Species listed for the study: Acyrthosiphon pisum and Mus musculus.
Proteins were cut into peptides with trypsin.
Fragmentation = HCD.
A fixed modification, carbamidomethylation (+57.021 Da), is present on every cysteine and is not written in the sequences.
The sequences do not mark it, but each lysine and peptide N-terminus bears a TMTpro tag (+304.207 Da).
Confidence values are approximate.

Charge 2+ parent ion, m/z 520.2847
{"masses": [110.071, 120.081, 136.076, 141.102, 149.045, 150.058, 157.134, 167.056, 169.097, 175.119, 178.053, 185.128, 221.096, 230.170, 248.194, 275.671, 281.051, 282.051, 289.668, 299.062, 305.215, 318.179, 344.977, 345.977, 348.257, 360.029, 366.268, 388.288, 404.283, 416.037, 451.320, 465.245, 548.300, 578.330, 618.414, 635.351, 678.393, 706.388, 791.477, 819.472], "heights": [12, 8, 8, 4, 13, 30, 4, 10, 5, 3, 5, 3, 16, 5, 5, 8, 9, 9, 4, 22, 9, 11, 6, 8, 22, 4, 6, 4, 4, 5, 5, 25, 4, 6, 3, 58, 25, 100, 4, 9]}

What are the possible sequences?
CIGAIAM [0.99]

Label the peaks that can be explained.
150.058: y1, 221.096: y2, 465.245: b1, 578.330: b2, 635.351: b3, 706.388: b4, 819.472: b5, 678.393: a4, 791.477: a5, 157.134: internal AI-28, 185.128: internal AI, 305.215: tag ion

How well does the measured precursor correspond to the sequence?
+2.1 ppm, based on a calculated m/z of 520.2836.

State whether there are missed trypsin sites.
No site was missed.